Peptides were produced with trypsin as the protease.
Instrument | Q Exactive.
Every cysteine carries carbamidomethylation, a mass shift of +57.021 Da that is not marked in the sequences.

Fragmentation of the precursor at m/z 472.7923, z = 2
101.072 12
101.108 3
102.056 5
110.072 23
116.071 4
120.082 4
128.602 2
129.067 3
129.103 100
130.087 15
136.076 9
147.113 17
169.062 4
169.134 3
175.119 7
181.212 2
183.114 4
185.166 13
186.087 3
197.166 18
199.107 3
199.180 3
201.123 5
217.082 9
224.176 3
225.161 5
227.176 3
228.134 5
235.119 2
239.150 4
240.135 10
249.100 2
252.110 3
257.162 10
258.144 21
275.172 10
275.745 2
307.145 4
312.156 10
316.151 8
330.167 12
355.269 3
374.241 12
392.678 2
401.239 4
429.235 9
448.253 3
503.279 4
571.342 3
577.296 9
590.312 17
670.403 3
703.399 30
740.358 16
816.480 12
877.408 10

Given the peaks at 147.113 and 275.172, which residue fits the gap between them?
Between the peaks lies a gap of 128.059, matching glutamine (Q), for which the residue mass is 128.059.

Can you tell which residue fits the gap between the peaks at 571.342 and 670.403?
The distance between the peaks is 99.061, which fits the residue mass of valine (V), 99.068.

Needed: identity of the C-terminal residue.
It is lysine (K).

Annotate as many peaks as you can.
147.113 = y1; 275.172 = y2; 374.241 = y3; 503.279 = y4; 590.312 = y5; 703.399 = y6; 816.480 = y7; 355.269 = b3; 571.342 = b5; 670.403 = b6; 129.103 = y1-H2O; 130.087 = y1-NH3; 257.162 = y2-H2O; 258.144 = y2-NH3; 224.176 = b2-H2O; 225.161 = b2-NH3; 101.108 = a1; 312.156 = LSE-H2O internal; 316.151 = SEV internal; 330.167 = LSE internal; 429.235 = LSEV internal; 101.072 = immonium Q; 102.056 = immonium E

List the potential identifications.
KLLSEVQK - firm, 99%

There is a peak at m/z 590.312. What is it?
The signal at m/z 590.312 corresponds to y5, namely the last 5 residues (SEVQK), charge 1+.

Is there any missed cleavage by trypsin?
1: after K1.

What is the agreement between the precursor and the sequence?
Theory gives m/z 472.7924; the error is then -0.2 ppm.